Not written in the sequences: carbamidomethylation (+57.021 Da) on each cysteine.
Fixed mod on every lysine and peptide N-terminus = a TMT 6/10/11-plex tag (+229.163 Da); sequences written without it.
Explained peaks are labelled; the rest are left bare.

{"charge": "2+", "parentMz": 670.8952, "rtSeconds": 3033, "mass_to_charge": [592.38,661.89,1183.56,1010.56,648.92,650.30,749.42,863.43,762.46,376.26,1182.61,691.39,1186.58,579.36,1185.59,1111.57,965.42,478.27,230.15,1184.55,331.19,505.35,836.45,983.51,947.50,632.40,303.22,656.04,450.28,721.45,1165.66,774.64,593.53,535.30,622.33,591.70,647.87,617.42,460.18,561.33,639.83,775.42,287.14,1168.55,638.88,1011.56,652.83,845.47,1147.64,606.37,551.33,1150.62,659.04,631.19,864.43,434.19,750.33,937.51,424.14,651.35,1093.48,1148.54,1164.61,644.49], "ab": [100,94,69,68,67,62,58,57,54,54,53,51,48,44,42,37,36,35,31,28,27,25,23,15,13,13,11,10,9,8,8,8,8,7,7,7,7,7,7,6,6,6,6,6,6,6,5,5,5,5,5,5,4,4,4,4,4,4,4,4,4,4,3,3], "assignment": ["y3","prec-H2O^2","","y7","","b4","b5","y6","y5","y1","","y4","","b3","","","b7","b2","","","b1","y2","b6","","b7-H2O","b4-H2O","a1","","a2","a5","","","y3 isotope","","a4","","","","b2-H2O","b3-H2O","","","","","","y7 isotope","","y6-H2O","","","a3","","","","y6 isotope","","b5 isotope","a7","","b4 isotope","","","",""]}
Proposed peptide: TFTAVSEK
Posterior probability: 99%
Chemical formula: C55[13C]8H103N11[15N]2O18; Theoretical neutral mass: 1339.7753 Da; Precursor error: +0.4 ppm; Bond coverage: 7 of 7; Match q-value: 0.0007; From protein: Bleomycin hydrolase (BLMH, Q13867); Neutral mass: 1339.776 Da; Specificity: one end was not made by the enzyme

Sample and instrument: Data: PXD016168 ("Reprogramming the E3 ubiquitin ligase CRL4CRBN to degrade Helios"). Derived from Homo sapiens. Experimental condition: run type: fraction series; strain: Jurkat; material: cells; health: T-cell acute lymphoblastic leukemia cell line; time: 4 hours; tmt channels: vehicle (DMSO) x3, ALV1 1 µM, ALV2 1 µM; fraction: 5. The proteins underwent trypsin digestion. Acquisition details: instrument Orbitrap Fusion Lumos, fragmentation CID. Fragment masses are of low resolution, good to about 0.5 m/z.